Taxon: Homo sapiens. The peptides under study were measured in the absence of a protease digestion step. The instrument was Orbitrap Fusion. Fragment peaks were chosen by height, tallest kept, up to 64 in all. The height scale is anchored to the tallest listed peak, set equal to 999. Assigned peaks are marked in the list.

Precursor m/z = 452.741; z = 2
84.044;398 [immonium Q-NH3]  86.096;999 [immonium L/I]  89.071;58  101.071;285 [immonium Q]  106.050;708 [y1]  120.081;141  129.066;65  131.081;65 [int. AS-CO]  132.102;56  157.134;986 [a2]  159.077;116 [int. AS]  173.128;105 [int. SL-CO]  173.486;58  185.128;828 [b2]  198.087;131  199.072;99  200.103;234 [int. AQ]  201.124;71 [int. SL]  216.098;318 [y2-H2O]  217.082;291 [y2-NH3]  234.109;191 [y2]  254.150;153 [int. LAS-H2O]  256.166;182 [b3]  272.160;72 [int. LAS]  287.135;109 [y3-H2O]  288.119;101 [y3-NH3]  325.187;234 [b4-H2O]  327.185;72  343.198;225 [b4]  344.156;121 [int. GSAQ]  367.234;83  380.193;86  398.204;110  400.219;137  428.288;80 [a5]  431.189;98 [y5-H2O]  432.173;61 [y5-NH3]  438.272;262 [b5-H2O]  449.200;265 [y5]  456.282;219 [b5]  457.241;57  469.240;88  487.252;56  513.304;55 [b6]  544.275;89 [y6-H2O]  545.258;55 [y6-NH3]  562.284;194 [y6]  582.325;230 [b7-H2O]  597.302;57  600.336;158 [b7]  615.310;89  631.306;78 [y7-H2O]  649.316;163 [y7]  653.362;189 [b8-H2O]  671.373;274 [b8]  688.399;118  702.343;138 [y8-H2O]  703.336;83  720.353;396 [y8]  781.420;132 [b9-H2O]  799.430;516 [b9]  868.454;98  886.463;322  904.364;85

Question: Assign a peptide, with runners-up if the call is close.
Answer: ALASLGSAQS 0.99

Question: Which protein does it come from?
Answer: Matrix metalloproteinase-14 (MMP14, P50281), residues 21 to 30.

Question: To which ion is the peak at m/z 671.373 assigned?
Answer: The peak at m/z 671.373 comes from b8, that is, the first 8 residues (ALASLGSA), charge 1+.